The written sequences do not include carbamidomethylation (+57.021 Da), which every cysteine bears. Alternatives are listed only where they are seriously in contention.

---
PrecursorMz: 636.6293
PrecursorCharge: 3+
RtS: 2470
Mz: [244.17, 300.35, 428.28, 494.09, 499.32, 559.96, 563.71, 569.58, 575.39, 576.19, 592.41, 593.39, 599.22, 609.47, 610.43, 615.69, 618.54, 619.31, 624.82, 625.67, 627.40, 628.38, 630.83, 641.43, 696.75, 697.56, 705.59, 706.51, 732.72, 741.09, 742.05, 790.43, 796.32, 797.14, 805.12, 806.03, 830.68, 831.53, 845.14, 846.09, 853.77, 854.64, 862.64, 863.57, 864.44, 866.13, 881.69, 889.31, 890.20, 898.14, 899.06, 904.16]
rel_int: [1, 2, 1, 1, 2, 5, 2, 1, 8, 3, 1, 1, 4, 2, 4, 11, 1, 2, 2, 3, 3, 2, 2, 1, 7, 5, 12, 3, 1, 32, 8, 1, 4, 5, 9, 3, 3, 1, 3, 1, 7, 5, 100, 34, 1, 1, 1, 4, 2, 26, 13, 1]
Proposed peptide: IADQAQYNQM(ox)HMLSNK
Certainty: 80%
Alternatives: IADQAQYNQMHM(ox)LSNK 15%
Localization is not certain.
Protein match: Flagellar filament 41 kDa core protein (fla, P11089) | Protein positions: 124-139 | Species: Borreliella burgdorferi
Annotated peaks for the leading candidate: y9 2+ 559.96 | y11 2+ 705.59 | y12 2+ 741.09 | y13 2+ 805.12 | y14 2+ 862.64 | y15 2+ 898.14 | b5 499.32 | b6 627.40 | y14 3+ or y5-NH3 575.39 | p-H2O 3+ 630.83

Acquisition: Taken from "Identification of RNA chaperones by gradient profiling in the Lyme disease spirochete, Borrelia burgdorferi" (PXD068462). The biological source of the sample is Borreliella burgdorferi. Gradient profiling of Borrelia burgdorferi lysate on a glycerol gradient to find RNA-binding proteins that co-sediment with small RNAs and nascent mRNAs. Proteins in each gradient fraction of one lysate were identified by label-free LC-MS/MS; candidate proteins were then tested for RNA chaperone activity in vitro. Sample conditions: run type: fraction series; strain: B31-5A4; material: cell lysate; medium: BSK-II medium; extract: glycerol gradient 10-40% fraction; fraction: fraction 2. Enzymatic digestion was performed using trypsin. Setup: LTQ Orbitrap Velos, CID. The fragment scans are low resolution (about ±0.5 m/z).